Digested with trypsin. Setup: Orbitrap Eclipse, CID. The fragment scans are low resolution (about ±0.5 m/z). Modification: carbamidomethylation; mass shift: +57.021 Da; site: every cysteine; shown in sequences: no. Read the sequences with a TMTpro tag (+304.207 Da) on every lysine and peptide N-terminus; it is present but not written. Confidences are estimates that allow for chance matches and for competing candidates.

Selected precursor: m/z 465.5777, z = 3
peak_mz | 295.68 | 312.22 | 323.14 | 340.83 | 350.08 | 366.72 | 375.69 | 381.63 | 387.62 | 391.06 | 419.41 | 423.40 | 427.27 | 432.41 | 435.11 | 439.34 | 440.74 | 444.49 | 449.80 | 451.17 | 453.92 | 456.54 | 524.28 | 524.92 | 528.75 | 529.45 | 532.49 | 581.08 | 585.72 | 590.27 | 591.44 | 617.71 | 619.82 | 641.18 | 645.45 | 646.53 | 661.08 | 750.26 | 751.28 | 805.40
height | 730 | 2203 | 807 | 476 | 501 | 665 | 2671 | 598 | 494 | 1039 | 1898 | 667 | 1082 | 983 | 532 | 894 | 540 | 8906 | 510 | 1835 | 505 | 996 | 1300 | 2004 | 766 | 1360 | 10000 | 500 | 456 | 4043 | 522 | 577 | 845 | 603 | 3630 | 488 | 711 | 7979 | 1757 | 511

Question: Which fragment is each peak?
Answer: 295.68 = y(4)++; 312.22 = y(2); 366.72 = y(5)-H2O++; 375.69 = y(5)++; 419.41 = b(1); 427.27 = y(3); 432.41 = y(6)++; 532.49 = b(2); 590.27 = y(4); 591.44 = y(4) M+1; 645.45 = b(3); 646.53 = b(3) M+1; 750.26 = y(5); 751.28 = y(5) M+1; 805.40 = b(4)

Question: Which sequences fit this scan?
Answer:
1. NLLCYDHR [99%]

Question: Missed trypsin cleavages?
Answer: None.

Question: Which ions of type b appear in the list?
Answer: b1, b2, b3 and b4.